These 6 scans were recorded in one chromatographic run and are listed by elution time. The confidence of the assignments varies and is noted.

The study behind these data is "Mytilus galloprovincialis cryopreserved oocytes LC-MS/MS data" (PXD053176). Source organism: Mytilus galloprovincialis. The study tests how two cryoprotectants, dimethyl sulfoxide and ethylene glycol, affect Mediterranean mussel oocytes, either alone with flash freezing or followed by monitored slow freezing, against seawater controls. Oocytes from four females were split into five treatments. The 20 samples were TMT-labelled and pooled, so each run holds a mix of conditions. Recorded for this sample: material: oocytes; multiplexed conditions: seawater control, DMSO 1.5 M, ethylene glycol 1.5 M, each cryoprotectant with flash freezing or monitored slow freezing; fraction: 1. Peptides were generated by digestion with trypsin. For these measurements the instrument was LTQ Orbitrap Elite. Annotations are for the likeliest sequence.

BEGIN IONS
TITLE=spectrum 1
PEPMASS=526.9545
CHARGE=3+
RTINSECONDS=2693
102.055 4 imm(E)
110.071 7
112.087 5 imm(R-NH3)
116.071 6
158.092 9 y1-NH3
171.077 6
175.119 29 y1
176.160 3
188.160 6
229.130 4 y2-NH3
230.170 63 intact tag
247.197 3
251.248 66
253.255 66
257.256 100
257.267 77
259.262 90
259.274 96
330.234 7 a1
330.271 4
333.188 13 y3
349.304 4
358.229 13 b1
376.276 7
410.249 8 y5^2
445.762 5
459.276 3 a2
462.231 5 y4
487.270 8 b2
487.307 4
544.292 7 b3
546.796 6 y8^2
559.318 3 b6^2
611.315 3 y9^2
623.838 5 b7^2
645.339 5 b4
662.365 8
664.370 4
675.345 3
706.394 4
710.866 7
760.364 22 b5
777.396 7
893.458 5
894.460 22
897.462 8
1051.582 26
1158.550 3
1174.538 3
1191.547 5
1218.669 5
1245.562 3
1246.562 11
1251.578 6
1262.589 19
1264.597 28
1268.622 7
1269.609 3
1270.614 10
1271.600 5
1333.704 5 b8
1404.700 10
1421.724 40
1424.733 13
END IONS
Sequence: [TMT6plex]-QEGTDK[TMT6plex]ESAR (fairly confident)
PTMs: a TMT 6/10/11-plex tag on the N-terminus and a TMT 6/10/11-plex tag on K6

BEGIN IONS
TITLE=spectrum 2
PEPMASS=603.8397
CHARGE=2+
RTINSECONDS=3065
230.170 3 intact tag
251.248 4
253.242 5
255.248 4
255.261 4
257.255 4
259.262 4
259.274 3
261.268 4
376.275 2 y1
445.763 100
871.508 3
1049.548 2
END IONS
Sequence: [TMT6plex]-GNEETAK[TMT6plex] (tentative)

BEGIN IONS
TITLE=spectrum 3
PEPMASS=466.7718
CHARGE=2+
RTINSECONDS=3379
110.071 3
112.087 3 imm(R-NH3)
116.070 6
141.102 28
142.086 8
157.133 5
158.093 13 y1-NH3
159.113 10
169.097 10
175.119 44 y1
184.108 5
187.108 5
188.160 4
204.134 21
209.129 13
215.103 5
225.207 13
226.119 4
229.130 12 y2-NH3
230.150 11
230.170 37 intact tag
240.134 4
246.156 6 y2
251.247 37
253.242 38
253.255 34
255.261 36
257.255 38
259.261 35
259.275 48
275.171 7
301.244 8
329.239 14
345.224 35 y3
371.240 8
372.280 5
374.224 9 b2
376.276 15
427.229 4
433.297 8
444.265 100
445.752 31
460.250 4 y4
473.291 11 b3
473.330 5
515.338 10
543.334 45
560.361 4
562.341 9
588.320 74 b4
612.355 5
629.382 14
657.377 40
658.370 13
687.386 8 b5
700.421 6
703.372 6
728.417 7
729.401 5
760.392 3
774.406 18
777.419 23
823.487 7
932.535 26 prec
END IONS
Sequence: [TMT6plex]-GSVDVAR (fairly confident)
PTMs: a TMT 6/10/11-plex tag on the N-terminus

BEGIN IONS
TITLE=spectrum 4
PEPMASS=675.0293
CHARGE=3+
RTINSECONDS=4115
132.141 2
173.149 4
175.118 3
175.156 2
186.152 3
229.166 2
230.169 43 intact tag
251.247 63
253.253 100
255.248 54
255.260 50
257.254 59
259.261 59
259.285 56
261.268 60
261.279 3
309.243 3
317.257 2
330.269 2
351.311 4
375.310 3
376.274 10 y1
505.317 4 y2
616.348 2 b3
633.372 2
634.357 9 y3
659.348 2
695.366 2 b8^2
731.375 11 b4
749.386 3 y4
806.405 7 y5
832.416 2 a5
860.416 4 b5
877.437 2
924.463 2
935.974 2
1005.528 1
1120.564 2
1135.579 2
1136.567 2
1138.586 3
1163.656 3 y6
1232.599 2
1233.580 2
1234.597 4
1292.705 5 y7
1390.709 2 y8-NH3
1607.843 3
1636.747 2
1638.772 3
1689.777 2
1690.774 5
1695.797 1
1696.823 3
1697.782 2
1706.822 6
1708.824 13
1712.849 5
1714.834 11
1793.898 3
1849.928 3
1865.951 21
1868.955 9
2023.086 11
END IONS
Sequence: [Acetyl]-TDK[TMT6plex]DEK[TMT6plex]GDEEK[TMT6plex] (fairly confident)
PTMs: acetylation on the N-terminus, a TMT 6/10/11-plex tag on K3, a TMT 6/10/11-plex tag on K6 and a TMT 6/10/11-plex tag on K11

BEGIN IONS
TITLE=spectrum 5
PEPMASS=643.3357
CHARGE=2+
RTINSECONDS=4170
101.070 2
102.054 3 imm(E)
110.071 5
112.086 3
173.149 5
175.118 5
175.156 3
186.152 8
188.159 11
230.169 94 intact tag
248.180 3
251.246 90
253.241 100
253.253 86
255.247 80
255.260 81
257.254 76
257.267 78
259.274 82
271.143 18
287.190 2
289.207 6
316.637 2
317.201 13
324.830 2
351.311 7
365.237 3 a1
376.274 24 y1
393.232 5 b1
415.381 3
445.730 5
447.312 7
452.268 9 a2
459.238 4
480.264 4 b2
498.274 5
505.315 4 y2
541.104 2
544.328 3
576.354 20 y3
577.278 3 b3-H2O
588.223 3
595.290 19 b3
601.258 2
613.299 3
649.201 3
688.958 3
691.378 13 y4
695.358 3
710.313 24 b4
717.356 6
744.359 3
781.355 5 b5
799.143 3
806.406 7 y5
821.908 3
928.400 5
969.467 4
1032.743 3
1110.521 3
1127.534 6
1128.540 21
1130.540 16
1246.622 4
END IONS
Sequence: [TMT6plex]-YSDDAEK[TMT6plex] (fairly confident)
PTMs: a TMT 6/10/11-plex tag on the N-terminus and a TMT 6/10/11-plex tag on K7

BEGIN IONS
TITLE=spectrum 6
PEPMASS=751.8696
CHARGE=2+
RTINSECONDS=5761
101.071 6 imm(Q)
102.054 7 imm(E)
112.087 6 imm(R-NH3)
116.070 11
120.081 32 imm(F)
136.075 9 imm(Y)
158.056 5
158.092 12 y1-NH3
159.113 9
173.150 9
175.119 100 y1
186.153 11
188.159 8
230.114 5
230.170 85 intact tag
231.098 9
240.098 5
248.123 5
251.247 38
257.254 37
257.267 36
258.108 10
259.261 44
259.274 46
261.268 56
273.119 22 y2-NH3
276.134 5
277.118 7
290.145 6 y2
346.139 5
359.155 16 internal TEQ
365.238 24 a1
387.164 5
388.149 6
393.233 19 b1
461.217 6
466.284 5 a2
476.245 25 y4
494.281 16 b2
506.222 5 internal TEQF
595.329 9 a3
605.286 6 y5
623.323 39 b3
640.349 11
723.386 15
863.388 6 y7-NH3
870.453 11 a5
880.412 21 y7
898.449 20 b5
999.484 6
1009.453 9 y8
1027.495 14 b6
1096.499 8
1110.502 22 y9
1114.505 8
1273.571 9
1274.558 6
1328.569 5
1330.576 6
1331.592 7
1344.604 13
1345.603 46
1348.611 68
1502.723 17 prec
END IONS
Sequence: [TMT6plex]-YTEQFESVDR (confident)
PTMs: a TMT 6/10/11-plex tag on the N-terminus